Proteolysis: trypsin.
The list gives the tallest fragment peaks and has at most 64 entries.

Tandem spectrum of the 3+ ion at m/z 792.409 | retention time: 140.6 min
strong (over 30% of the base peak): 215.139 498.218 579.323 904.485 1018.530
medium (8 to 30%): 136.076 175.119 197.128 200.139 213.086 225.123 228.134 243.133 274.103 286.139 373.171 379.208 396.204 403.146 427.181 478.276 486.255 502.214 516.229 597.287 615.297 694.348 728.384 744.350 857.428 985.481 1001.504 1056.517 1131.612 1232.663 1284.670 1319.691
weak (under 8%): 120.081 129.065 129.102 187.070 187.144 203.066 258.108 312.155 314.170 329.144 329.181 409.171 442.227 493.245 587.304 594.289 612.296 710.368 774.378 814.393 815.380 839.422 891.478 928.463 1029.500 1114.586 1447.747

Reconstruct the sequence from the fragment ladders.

Taking the precursor at m/z 792.409 with its charge of 3+, we get a neutral mass of 2374.205 Da.

Reading from the C-terminal end, the y series starts at water plus a proton (19.018):
y1 175.119: +156.101 = R
y3 379.208: +204.089 = a mass that would fit F + G
y4 478.276: +99.068 = V
y5 579.323: +101.047 = T
y6 694.348: +115.025 = D
y8 904.485: +210.137 = a mass that would fit L/I + P
y9 1018.530: +114.045 = N
y10 1131.612: +113.082 = L/I
y11 1232.663: +101.051 = T
y12 1319.691: +87.028 = S
y ion 1447.747: +128.056 = a mass that would fit Q, or A + G
What is left from the last y ion to MH+: 927.47 = residues not identified by this step

b-ion ladder, read starting at the N-terminus, from a single proton (1.007):
b2 243.133: +242.126 = a mass that would fit E + L/I, or K + N
b ion 516.229: +273.096 = a mass that would fit C(+57.02) + L/I, or S + W
b ion 615.297: +99.068 = V
b ion 728.384: +113.087 = L/I
b ion 857.428: +129.044 = E
b ion 928.463: +71.035 = A
b ion 985.481: +57.018 = G
b ion 1056.517: +71.036 = A

Together the steps give {242.126}{273.096}VLEAGASTLN{210.137}DTV{204.089}R, with each open stretch written as its mass. Each L may be isoleucine.

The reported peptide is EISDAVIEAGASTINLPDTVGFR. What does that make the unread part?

EI weighs 242.127, for the gap of 242.126.
SDA weighs 273.096, for the gap of 273.096.
LP weighs 210.137, for the gap of 210.137.
GF weighs 204.090, for the gap of 204.089.
Whole peptide: calculated 2374.202 Da, measured 2374.205.

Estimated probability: 99%
Marked peaks: 120.081 -> imm(F), 129.065 -> int(AG), 175.119 -> y1+, 187.070 -> int(DA), 200.139 -> int(IN-CO), 203.066 -> int(SD), 213.086 -> int(PD), 215.139 -> a2+, 225.123 -> b2-H2O+, 228.134 -> int(IN), 243.133 -> b2+, 258.108 -> int(EAG), 274.103 -> int(SDA), 286.139 -> int(DAV), 312.155 -> b3-H2O+, 314.170 -> int(IEA), 329.144 -> int(EAGA), 329.181 -> int(TIN), 373.171 -> int(SDAV), 379.208 -> y3+, 396.204 -> y7++, 427.181 -> b4-H2O+, 478.276 -> y4+, 498.218 -> b5-H2O+, 516.229 -> b5+, 579.323 -> y5+, 587.304 -> a6+, 597.287 -> b6-H2O+, 615.297 -> b6+, 694.348 -> y6+, 710.368 -> b7-H2O+, 728.384 -> b7+, 774.378 -> y7-NH3+, 857.428 -> b8+, 904.485 -> y8+, 928.463 -> b9+, 985.481 -> b10+, 1001.504 -> y9-NH3+, 1018.530 -> y9+, 1056.517 -> b11+, 1114.586 -> y10-NH3+, 1131.612 -> y10+, 1232.663 -> y11+, 1319.691 -> y12+, 1447.747 -> y14+